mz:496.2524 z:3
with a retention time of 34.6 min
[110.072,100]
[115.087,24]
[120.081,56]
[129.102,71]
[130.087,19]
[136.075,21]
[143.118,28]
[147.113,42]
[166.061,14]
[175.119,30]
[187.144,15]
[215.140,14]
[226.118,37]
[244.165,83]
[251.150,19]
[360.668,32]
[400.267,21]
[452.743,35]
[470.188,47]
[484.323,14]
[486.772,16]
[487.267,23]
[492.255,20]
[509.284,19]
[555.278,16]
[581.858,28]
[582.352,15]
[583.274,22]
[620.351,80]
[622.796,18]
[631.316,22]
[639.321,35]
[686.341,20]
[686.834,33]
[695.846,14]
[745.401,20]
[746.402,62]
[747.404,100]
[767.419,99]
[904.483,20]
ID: PQEDIHFGYPRK (prob. 99%)
Modified residues: none
Molecular formula: C68H99N19O19
Matched intensity: 59%
Bonds covered: 7 of 11
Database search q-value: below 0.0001
Precursor neutral mass: 1485.735 Da
Residues the ladder does not order: P1-Q2, E3-D4, G8-Y9, P10-R11
Ions assigned:
110.072  immonium H
767.419  y6+
620.351  y5+
129.102  y1-H2O+
120.081  immonium F
470.188  b4+
147.113  y1+
226.118  b2+
452.743  y7++
686.834  y11-NH3++
360.668  b6++
583.274  b5+
631.316  y10++
400.267  y3+
136.075  immonium Y
686.341  y11-H2O++
904.483  y7+
509.284  y8++
130.087  y1-NH3+
251.150  internal IH
555.278  a5+

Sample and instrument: The biological source of the sample is Mus musculus. Recorded for this sample: strain: NRAS-mutated mouse melanoma cells; material: cultured melanoma cells; medium: HAM F-12 with 10% fetal bovine serum; extract: anti-ARAF immunoprecipitation, on-bead tryptic digest. Digestion protease: trypsin. Mass spectrometer: Q Exactive HF-X. Fragmentation method: HCD.